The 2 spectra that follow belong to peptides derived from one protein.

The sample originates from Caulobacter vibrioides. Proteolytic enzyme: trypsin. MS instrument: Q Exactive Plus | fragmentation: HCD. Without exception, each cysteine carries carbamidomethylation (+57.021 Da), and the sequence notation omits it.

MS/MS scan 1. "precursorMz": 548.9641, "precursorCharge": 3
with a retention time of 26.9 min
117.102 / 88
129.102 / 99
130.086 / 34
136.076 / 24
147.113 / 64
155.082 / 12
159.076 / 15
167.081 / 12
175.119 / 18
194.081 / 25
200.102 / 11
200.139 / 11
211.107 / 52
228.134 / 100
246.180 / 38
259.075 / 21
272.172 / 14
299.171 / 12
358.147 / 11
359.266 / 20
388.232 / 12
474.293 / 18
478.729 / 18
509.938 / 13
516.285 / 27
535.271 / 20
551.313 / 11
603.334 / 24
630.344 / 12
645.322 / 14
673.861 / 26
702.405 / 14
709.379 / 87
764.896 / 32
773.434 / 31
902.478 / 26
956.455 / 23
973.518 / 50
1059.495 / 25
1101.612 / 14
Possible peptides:
1) VQASGTKAEAVEDLVK (0.99)
Fragment annotation:
ion	m/z
y_1-H2O	129.102
y_1-NH3	130.086
y_1	147.113
internal AS	159.076
internal QA	200.102
a_2	200.139
b_2-NH3	211.107
b_2	228.134
y_2	246.180
b_3	299.171
y_3	359.266
y_4	474.293
y_10++	551.313
y_5	603.334
y_12++	630.344
y_13++	673.861
y_6	702.405
y_14++	709.379
y_15-NH3++	764.896
y_7	773.434
y_8	902.478
y_9	973.518
y_10	1101.612

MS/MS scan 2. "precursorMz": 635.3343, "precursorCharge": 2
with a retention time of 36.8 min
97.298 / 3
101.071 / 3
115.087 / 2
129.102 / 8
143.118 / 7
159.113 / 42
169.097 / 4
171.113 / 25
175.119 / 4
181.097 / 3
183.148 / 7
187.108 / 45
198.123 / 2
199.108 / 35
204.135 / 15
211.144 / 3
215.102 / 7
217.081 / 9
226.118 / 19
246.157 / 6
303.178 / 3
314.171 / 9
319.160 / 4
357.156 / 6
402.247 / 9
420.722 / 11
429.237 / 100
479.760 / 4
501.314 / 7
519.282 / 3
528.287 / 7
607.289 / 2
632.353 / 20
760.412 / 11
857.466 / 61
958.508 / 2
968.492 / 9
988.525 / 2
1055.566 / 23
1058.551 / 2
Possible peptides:
1) DVPTPQMVVAGR (0.99)
Fragment annotation:
ion	m/z
imm(Q)	101.071
internal VA-CO	143.118
internal VA	171.113
y_1	175.119
internal PT-H2O	181.097
a_2	187.108
internal PQ-CO	198.123
internal PT	199.108
b_2	215.102
internal PQ	226.118
y_3	303.178
internal PQM	357.156
y_4	402.247
y_8-NH3++	420.722
y_8++	429.237
y_9++	479.760
y_5	501.314
y_10-H2O++	519.282
y_10++	528.287
y_6	632.353
y_7	760.412
y_8	857.466
y_9	958.508
y_10	1055.566

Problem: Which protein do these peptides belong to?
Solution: Conserved hypothetical secreted protein (CCNA_03780, A0A0H3CD68).

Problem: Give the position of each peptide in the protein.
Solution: DVPTPQMVVAGR (101-112), VQASGTKAEAVEDLVK (113-128).

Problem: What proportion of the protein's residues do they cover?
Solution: Sequence coverage: 28/244 residues, 11%.